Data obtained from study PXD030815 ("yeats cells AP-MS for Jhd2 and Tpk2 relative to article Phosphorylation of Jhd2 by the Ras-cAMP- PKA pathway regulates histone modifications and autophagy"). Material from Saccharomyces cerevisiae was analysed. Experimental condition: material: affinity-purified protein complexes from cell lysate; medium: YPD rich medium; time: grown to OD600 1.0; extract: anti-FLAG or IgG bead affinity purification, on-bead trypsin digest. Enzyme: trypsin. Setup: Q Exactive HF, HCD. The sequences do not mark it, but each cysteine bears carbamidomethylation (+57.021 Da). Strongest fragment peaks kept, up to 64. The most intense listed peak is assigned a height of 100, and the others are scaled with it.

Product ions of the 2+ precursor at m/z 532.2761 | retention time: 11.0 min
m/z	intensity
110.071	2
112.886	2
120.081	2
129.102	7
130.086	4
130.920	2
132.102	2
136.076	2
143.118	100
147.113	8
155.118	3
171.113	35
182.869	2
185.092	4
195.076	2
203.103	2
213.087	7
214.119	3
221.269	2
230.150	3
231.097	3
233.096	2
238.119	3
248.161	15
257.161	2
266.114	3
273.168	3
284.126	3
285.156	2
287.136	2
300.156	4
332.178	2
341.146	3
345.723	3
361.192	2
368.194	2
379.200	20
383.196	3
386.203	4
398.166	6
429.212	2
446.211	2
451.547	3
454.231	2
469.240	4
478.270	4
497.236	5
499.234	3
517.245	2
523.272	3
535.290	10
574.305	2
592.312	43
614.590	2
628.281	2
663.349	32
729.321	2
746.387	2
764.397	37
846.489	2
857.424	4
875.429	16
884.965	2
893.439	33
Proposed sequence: GIETAGGVMTK
Assignment confidence: 99%
Chemical formula: C44H78N12O16S
Calculated mass: 1062.5379 Da
Mass error: -0.3 ppm
Explained intensity: 82%
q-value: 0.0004
Measured neutral mass: 1062.538 Da
Cleavage: one end was not made by the enzyme
Order not shown by the fragments: G1-I2
Assigned peaks: {"a2": 143.118, "y6": 592.312, "y8": 764.397, "b2": 171.113, "y9": 893.439, "y7": 663.349, "y3": 379.200, "y9-H2O": 875.429, "y2": 248.161, "y5": 535.290, "y1": 147.113, "internal ET-H2O": 213.087, "y1-H2O": 129.102, "b3": 300.156, "y4": 478.270, "y1-NH3": 130.086, "y2-H2O": 230.150, "internal GGV": 214.119, "internal ET": 231.097, "b4-H2O": 383.196, "precursor-H2O²⁺": 523.272, "y8-H2O": 746.387, "b5-H2O": 454.231, "internal ET-CO": 203.103, "internal AGGV": 285.156, "y7²⁺": 332.178, "internal MT": 233.096, "y6-H2O": 574.305, "internal TAGG": 287.136, "y3-H2O": 361.192}